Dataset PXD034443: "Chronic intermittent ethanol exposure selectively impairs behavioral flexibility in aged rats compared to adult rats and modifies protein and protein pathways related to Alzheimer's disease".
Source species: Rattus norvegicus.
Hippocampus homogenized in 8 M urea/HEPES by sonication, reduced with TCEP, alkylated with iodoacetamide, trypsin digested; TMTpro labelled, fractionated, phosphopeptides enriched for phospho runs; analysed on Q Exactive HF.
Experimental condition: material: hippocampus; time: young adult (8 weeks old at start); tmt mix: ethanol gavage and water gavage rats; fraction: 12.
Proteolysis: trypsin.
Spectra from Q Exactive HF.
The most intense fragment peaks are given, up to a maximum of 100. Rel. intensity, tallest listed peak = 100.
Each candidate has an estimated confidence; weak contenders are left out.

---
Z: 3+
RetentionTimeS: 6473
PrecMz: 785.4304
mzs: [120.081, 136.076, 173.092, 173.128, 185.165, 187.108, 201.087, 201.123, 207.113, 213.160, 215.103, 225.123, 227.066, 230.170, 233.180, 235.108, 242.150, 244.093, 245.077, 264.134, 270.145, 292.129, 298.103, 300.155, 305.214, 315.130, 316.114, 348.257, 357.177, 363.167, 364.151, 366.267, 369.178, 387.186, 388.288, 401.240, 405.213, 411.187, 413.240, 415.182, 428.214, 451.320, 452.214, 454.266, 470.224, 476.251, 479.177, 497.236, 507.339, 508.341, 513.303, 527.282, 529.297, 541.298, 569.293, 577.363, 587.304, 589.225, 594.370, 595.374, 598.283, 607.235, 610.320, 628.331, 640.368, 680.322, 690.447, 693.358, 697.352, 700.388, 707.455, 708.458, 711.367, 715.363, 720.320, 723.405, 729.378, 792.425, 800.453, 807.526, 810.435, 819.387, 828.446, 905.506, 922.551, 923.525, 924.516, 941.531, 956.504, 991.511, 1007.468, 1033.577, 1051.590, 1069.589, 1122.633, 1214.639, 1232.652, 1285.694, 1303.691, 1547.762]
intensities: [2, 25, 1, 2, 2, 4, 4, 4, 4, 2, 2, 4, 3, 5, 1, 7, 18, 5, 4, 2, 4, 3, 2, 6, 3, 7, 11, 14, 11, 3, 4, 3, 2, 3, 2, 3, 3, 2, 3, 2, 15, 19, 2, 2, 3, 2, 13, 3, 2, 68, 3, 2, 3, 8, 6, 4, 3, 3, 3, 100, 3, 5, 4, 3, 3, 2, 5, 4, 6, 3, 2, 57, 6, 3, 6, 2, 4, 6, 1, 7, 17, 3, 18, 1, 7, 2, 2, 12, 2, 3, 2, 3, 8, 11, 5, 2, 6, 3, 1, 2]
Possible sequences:
1) IQDALSTVLQYAEDVLSGK[+304.2071]	0.99
Modified residues: a TMTpro tag on K19
Chemical formula: C98[13C]7H173N23[15N]2O35
Calculated monoisotopic mass: 2353.2701 Da
Matched intensity: 82%
From protein: Eukaryotic translation initiation factor 3 subunit F (Eif3f, D4AC36)
Location: 283-301
Interpreted peaks: y3 at 595.37, y2 at 508.34, y4 at 708.46, imm(Y) at 136.08, y1 at 451.32, b8 at 828.45, b2 at 242.15, b8-H2O at 810.44, b4 at 428.21, int. YAED at 479.18, b9 at 941.53, b10 at 1069.59, int. AED at 316.11, b3 at 357.18, b5 at 541.30, y7 at 1051.59, y6 at 922.55, int. QDA at 315.13, y5 at 807.53, int. YA at 235.11, int. DAL at 300.16, b11 at 1232.65, b7-H2O at 711.37, int. QD at 244.09, y8 at 1122.63, y4-H2O at 690.45, int. AE at 201.09, int. ED at 245.08, int. YA-CO at 207.11, int. DV-CO at 187.11, b2-NH3 at 225.12, b7 at 729.38, y3-H2O at 577.36, int. LS at 201.12, b6-H2O at 610.32, int. YAE at 364.15, int. DALS at 387.19, int. LSTV at 401.24, y9 at 1285.69, int. QY at 292.13, whole tag at 305.21, a5 at 513.30, y7-H2O at 1033.58, int. QYA at 363.17, int. LQY at 405.21, int. ED-H2O at 227.07, b6 at 628.33, b4-NH3 at 411.19, int. VL-CO at 185.17, int. QY-CO at 264.13, int. AEDV at 415.18, int. LS-CO at 173.13, int. LQYA at 476.25, int. VL at 213.16, b14 at 1547.76, b11-H2O at 1214.64, int. AED-H2O at 298.10, int. DV at 215.10, b9-H2O at 923.53, b12 at 1303.69, a8 at 800.45, int. AE-CO at 173.09